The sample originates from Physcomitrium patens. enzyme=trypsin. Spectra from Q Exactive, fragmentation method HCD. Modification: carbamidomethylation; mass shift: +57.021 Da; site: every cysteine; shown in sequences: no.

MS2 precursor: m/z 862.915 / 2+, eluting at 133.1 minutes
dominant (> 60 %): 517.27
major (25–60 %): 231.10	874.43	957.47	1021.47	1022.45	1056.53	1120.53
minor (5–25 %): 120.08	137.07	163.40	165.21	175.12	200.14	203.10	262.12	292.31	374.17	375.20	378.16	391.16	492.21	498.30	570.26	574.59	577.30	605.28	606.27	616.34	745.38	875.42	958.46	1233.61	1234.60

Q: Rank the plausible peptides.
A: {"TEFNLVM(ox)EEVPSSAR": "99%"}

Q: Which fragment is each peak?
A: {"120.08": "immonium F", "175.12": "y1", "203.10": "a2", "231.10": "b2", "262.12": "int(FN)", "375.20": "int(FNL)", "378.16": "b3", "391.16": "int(EFN)", "492.21": "b4", "517.27": "y5", "577.30": "a5", "605.28": "b5", "616.34": "y6", "745.38": "y7", "874.43": "y8", "957.47": "y9-64", "1021.47": "y9", "1056.53": "y10-64", "1120.53": "y10", "1233.61": "y11"}

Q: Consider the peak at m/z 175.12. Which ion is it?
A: m/z 175.12: y1, the last residue (R), charge 1+.